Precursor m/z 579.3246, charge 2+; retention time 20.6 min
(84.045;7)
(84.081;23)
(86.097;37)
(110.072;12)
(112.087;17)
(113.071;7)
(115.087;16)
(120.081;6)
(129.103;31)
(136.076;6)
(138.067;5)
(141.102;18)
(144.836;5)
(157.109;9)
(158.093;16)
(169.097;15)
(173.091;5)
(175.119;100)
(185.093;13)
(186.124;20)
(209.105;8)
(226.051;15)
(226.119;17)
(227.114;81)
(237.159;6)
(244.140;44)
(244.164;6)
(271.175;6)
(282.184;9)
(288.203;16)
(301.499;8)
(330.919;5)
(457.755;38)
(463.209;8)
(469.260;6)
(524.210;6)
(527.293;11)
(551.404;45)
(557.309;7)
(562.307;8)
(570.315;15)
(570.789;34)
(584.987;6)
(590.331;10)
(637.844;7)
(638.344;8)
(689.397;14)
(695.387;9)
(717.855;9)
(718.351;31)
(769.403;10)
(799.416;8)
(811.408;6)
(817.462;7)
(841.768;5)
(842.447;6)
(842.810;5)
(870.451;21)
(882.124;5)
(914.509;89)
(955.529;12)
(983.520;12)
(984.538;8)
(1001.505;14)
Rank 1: SRPQVSNTLR (almost certain)
Elemental formula: C47H84N18O16; Matched intensity: 56%; Bonds covered: 7 of 9; Source protein: ParB/RepB/Spo0J family partition protein (OGH68_18600, A0ABY6I8H0); Precursor neutral mass: 1156.635 Da; Order not fixed by the main ion series: S1-R2, S6-N7
Peak assignments:
y1 +R	175.119
y2 +L	288.203
y5 +SNT	590.331
y6 +V	689.397
y7 +Q	817.462
y8 +P	914.509
y8^2	457.755
b2 +SR	244.140
b4 +PQ	469.260
b7 +VSN	769.403
b8 +T	870.451
b9 +L	983.520
y1-18	157.109
y1-17	158.093
y2-17	271.175
y9-17^2	527.293
b2-17	227.114
a8	842.447
a9	955.529
parent-18^2	570.315
internal PQ	226.119
immonium Q-17	84.045
immonium L/I	86.097
immonium R-17	112.087

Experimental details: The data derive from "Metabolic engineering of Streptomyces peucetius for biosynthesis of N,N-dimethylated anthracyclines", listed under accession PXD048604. The sample under study is from Streptomyces peucetius subsp. caesius. Proteins were proteolysed with trypsin. Instrument used: Q Exactive HF. Fragmentation used: HCD.